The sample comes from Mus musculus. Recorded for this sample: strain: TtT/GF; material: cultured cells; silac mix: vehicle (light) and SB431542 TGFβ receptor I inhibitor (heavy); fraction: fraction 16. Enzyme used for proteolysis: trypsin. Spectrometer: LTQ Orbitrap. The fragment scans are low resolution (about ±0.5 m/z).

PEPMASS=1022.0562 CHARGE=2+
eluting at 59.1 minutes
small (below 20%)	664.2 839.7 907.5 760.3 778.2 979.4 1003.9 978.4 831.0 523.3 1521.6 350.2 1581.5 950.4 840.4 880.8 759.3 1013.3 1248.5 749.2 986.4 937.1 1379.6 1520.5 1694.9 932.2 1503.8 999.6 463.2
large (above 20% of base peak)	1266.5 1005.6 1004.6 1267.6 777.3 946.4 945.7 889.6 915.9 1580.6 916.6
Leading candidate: VIHLSNLPHSGYSDSAVLK(+6)
Confidence in the match: confident
Chemical formula: C85[13C]6H145N25O28
Theoretical neutral mass: 2042.0892 Da
Mass error: +4.2 ppm
Backbone bonds with an ion: 9 of 18
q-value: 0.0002
Stretches of unproven order: V1-I2, S5-N6, P8-D14, S15-A16
Fragment annotation: [(523.3, "y5"), (1266.5, "y12"), (1379.6, "y13"), (1580.6, "y15"), (915.9, "y17++"), (350.2, "b3"), (463.2, "b4"), (664.2, "b6"), (777.3, "b7"), (1520.5, "b14"), (839.7, "b16++"), (889.6, "b17++"), (946.4, "b18++"), (1248.5, "y12-H2O"), (759.3, "b7-H2O"), (760.3, "b7-NH3"), (1503.8, "b14-NH3"), (749.2, "a7"), (1013.3, "p-H2O++"), (778.2, "b7 iso1"), (1267.6, "y12 iso1"), (1581.5, "y15 iso1")]